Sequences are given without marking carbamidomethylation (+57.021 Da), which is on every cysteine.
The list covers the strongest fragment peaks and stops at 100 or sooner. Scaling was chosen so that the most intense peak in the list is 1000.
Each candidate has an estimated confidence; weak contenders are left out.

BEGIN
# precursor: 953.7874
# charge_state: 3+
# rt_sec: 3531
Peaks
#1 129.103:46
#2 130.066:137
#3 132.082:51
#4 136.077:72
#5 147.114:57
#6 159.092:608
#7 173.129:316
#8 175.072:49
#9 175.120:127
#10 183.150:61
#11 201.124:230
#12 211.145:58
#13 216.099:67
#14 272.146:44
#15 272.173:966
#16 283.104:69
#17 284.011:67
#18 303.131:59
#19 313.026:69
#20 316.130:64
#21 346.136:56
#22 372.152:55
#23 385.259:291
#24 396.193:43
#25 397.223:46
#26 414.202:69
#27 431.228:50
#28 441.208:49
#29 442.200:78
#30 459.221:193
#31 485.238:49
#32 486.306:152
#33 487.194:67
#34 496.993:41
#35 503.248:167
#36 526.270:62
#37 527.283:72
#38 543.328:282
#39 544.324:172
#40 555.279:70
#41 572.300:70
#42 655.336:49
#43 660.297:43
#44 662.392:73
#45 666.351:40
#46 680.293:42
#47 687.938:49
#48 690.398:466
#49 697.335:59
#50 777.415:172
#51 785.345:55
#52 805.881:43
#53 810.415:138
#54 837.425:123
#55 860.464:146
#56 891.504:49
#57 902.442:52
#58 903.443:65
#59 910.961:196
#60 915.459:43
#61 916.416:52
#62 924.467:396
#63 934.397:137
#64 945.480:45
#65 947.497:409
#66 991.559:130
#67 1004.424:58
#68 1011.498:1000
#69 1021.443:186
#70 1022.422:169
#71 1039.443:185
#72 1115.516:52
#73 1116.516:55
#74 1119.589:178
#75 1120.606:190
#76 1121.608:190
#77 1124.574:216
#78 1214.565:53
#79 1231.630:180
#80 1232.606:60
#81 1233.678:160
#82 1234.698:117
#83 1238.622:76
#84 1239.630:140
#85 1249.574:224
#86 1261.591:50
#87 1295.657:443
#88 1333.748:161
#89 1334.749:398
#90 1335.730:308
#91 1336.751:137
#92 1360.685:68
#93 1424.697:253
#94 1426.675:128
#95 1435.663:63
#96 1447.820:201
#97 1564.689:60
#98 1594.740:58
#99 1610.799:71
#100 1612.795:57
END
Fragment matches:
1011.498 y9
272.173 y2
159.092 imm W
690.398 y6
1295.657 y12
947.497 y9-CH4SO
924.467 y8
173.129 a2
385.259 y3
543.328 y5
1424.697 y13
201.124 b2
1249.574 b13
1124.574 y10
910.961 y16^2
1021.443 b11-H2O
1039.443 b11
1022.422 b11-NH3
503.248 b5
486.306 y4
860.464 y8-CH4SO
934.397 b10-H2O
175.120 y1
837.425 y7
1238.622 y11
414.202 int. EGNL
1360.685 y13-CH4SO
216.099 int. NT
487.194 int. WEGN
316.130 int. WE
1435.663 b14
526.270 int. PLWE
183.150 int. PL-CO
1564.689 b15
303.131 int. SNT
697.335 int. PLWEGN
211.145 int. PL
902.442 y16-NH3^2
175.072 int. SS
485.238 b5-H2O
397.223 int. PLW
945.480 y17-H2O^2
805.881 y14^2
Proposed peptide: SISNTSSGSMSPLWEGNLSSM[Oxidation]FGTLPR
How sure: firm, 99%
Alternative assignments: none
PTMs: oxidation on M21
Molecular formula: C121H191N33O43S2
Monoisotopic mass: 2858.3215 Da
Mass error: +6.6 ppm
Backbone bonds with an ion: 17 of 26
Species: Homo sapiens

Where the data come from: organism=Homo sapiens. Enzymatic digestion was performed using trypsin. These are HCD spectra.